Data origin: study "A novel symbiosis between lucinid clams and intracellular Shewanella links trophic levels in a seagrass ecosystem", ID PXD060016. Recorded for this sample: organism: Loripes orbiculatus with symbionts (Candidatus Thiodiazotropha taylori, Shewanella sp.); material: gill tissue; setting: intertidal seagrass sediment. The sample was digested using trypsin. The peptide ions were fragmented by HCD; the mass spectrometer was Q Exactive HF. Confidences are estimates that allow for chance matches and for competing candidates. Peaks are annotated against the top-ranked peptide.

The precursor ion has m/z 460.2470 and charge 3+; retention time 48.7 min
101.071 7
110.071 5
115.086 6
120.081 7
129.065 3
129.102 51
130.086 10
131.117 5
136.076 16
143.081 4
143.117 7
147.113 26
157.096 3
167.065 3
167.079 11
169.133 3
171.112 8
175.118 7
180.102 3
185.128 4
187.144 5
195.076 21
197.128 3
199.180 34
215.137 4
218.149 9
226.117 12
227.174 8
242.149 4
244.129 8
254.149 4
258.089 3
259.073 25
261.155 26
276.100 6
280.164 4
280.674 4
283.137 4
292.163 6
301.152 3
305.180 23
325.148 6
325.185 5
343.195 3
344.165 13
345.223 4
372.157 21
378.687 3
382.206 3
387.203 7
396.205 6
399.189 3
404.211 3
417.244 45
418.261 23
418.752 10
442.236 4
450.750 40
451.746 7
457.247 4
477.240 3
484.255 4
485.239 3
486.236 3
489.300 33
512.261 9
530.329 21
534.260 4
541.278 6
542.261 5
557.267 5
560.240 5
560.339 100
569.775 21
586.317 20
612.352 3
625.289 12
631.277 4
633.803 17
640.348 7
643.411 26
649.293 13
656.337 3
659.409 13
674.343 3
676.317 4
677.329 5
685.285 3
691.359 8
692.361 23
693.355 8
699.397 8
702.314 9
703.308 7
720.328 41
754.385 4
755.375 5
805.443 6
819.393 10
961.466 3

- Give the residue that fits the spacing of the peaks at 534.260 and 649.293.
  Observed difference: 115.033. Matching residue: aspartate (D). Residue mass: 115.027.

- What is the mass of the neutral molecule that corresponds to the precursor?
  Take the m/z, subtract 1.00728, multiply what remains by 3, and you get 1377.719 Da.

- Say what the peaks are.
  147.11 = y1+; 218.15 = y2+; 305.18 = y3+; 418.26 = y4+; 489.30 = y5+; 560.34 = y6+; 280.67 = y6++; 659.41 = y7+; 451.75 = y10++; 292.16 = b2+; 477.24 = b4+; 534.26 = b5+; 649.29 = b6+; 325.15 = b6++; 720.33 = b7+; 819.39 = b8+; 961.47 = b10+; 129.10 = y1-H2O+; 130.09 = y1-NH3+; 631.28 = b6-H2O+; 702.31 = b7-H2O+; 703.31 = b7-NH3+; 242.15 = internal-AVA; 343.20 = internal-AALS; 101.07 = Imm-Q; 136.08 = Imm-Y

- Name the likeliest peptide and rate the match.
  YKGQGDAVAALSAK
Probability correct: 0.90
Other candidates: none

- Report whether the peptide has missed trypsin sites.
  Cleavage was missed after K2, for a total of 1.

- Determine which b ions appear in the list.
  b2, b4, b5, b6, b7, b8 and b10.

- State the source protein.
  Cytochrome c-551 (JAZ07_24535, A0A9E4U1U5, Candidatus Thiodiazotropha), residues 56 to 69.